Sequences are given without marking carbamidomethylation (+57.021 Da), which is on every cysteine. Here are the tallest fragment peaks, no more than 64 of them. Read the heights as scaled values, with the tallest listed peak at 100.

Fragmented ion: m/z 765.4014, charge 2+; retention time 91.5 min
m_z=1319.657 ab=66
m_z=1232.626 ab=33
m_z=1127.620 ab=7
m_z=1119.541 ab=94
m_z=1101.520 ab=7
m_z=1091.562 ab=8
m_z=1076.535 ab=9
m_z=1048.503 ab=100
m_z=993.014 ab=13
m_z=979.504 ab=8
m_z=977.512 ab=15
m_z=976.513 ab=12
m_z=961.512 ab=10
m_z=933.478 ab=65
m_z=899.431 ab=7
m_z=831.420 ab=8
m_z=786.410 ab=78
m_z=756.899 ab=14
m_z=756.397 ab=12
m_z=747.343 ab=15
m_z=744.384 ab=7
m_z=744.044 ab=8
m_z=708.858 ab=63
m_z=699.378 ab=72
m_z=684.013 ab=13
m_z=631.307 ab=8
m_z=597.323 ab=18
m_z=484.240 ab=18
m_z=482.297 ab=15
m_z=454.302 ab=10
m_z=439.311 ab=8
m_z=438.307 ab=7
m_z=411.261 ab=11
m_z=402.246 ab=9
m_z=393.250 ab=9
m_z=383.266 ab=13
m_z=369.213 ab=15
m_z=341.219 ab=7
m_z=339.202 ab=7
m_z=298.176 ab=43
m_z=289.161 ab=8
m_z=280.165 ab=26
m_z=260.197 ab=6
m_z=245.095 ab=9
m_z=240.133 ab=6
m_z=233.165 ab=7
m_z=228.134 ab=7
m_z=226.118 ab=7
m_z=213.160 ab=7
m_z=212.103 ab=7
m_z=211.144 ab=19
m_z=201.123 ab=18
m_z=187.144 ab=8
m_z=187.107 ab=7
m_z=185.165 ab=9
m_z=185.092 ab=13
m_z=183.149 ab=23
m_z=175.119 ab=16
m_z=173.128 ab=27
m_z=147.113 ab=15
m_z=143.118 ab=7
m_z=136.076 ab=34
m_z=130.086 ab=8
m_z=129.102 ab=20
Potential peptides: {"LPSLADFSPAEINR": "secure, 99%"}
PTMs: none; Precursor error: -0.2 ppm; Bond coverage: 11 of 13; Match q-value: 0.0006; Protein match: Carbohydrate sulfotransferase 13 (CHST13, Q8NET6); Residues: 149-162; Order not fixed by the main ion series: P9-E11
Ions assigned: 175.119 [y1]; 289.161 [y2]; 402.246 [y3]; 699.378 [y6]; 786.410 [y7]; 933.478 [y8]; 1048.503 [y9]; 1119.541 [y10]; 1232.626 [y11]; 1319.657 [y12]; 708.858 [y13^2]; 211.144 [b2]; 298.176 [b3]; 411.261 [b4]; 482.297 [b5]; 597.323 [b6]; 831.420 [b8]; 280.165 [b3-H2O]; 393.250 [b4-H2O]; 183.149 [a2]; 383.266 [a4]; 454.302 [a5]; 756.397 [precursor-H2O^2]; 173.128 [int. SL-CO]; 185.092 [int. PS]; 201.123 [int. SL]; 228.134 [int. IN]; 369.213 [int. PSLA]; 484.240 [int. PSLAD]; 631.307 [int. PSLADF]; 756.899 [precursor-H2O^2 M+1]

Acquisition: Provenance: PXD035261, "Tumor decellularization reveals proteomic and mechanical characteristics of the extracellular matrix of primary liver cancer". Sample origin: Homo sapiens. Protease used: trypsin. Peptides were fragmented with HCD and the spectra were recorded on Orbitrap Fusion Lumos.